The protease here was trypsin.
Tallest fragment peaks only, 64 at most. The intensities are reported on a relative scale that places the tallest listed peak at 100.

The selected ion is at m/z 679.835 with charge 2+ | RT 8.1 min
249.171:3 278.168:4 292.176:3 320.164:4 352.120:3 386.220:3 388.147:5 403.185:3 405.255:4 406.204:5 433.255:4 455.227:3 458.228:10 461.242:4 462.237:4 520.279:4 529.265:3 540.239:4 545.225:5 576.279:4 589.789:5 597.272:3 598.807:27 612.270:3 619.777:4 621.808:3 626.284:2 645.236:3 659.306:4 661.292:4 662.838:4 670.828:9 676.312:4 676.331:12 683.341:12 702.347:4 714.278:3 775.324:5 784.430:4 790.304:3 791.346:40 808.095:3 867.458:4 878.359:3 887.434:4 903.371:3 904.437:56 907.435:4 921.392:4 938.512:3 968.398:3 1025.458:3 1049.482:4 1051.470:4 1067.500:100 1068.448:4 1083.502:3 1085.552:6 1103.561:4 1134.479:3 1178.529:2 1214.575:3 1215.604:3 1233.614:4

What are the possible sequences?
YKYIDTNGQEK
Conf.: high

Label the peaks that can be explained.
y(9) 1067.50
y(8) 904.44
y(7) 791.35
y(6) 676.33
b(5) 683.34
p-H2O++ 670.83
int DTNG 388.15
y(10)-NH3++ 589.79
y(6)-NH3 659.31
y(4) 461.24
int KYID 520.28
y(9)-H2O 1049.48
b(3) 455.23
b(9) 1083.50

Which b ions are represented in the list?
b3, b5 and b9.

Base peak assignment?
That peak, m/z 1067.500, is y(9): the last 9 residues (YIDTNGQEK), charge 1+.

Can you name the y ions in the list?
y4, y6, y7, y8 and y9.